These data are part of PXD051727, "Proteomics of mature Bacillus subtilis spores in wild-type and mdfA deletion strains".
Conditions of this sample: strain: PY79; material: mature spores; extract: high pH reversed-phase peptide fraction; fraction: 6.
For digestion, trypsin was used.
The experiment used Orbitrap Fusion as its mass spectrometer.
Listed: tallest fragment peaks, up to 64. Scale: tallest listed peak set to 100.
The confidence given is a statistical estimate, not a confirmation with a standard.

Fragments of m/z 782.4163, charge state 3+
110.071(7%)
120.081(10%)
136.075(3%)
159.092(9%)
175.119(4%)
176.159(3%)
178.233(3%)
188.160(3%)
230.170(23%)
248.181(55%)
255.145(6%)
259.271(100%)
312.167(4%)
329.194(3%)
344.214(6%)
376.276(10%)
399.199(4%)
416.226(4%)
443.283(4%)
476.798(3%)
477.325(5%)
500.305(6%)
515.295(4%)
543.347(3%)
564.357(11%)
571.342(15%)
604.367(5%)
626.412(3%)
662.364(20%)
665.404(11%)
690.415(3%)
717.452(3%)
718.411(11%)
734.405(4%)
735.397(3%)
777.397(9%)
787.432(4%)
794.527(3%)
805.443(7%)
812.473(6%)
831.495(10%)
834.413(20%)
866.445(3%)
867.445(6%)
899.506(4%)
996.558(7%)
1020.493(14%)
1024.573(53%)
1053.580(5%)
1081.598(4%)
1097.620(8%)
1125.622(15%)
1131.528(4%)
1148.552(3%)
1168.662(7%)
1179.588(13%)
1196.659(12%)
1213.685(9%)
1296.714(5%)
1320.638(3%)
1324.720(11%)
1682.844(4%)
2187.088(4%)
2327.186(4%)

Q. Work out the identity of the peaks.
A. y1 (376.276) | y2 (477.325) | y3 (564.357) | y4 (665.404) | y5 (812.473) | y6 (899.506) | y7 (996.558) | y8 (1053.580) | b1 (344.214) | b2 (443.283) | b3 (500.305) | b4 (571.342) | b5 (718.411) | b6 (805.443) | b10 (1179.588) | b6-H2O (787.432) | a4 (543.347) | a5 (690.415) | immonium F (120.081) | tag ion (230.170)

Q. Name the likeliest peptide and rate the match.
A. [TMT6plex]-NVGAFSTGTDLGPSFTSTK[TMT6plex] - 99%